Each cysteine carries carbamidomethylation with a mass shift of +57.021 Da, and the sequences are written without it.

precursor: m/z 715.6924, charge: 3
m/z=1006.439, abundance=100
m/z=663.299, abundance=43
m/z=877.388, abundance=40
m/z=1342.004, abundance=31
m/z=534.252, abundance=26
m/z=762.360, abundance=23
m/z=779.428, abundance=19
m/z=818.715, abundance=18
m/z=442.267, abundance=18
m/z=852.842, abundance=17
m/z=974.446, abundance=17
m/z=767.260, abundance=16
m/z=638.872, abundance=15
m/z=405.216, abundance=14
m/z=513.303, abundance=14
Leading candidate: IGSALLAAEEAIEDVEETER (90%)
Mods: none
Formula: C90H149N23O37
Calculated monoisotopic mass: 2144.0485 Da
Mass error: +3.2 ppm
Explained intensity: 64%
Bond coverage: 7 of 19
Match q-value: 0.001
Precursor neutral mass: 2144.055 Da
Order not shown by the fragments: I1-L5, L6-I12, T18-R20
Matched peaks: 1006.44 y8; 663.30 y5; 877.39 y7; 534.25 y4; 762.36 y6; 442.27 b5; 405.22 y3

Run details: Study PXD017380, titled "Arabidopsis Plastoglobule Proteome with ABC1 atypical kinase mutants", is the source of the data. Species sampled: Arabidopsis thaliana. Recorded for this sample: strain: Col-0; time: 2.5 weeks growth; medium: soil, 16 hour photoperiod. The proteins underwent trypsin digestion. The measurements were made on Q Exactive.